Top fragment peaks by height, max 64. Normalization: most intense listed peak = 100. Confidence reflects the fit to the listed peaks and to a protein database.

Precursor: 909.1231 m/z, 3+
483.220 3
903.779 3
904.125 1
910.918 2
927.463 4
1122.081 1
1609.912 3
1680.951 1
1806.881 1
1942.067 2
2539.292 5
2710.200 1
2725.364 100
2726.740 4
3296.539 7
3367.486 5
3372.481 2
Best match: DAT[Dehydrated]NVGDEGGFAPNILENKEGLELLK (0.30); or D[Dehydrated]ATNVGDEGGFAPNILENKEGLELLK (0.10)
The doubt is over which residue is modified.
Precursor neutral mass: 2724.347 Da
Ions assigned (best match):
483.220 3 b(5)
903.779 3 none
904.125 1 none
910.918 2 none
927.463 4 none
1122.081 1 y(21)^2
1609.912 3 y(14)
1680.951 1 y(15)
1806.881 1 none
1942.067 2 y(18)
2539.292 5 y(24)
2710.200 1 none
2725.364 100 precursor
2726.740 4 none
3296.539 7 none
3367.486 5 none
3372.481 2 none

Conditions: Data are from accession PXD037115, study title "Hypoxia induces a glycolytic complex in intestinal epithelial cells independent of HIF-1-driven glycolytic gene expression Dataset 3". Sample origin: Homo sapiens. Sample details: strain: Caco-2; material: cells. Enzyme used for proteolysis: trypsin. The mass spectrometer used for acquisition was Q Exactive. Where isotope peaks gave a fragment's charge, it was converted to its singly charged m/z.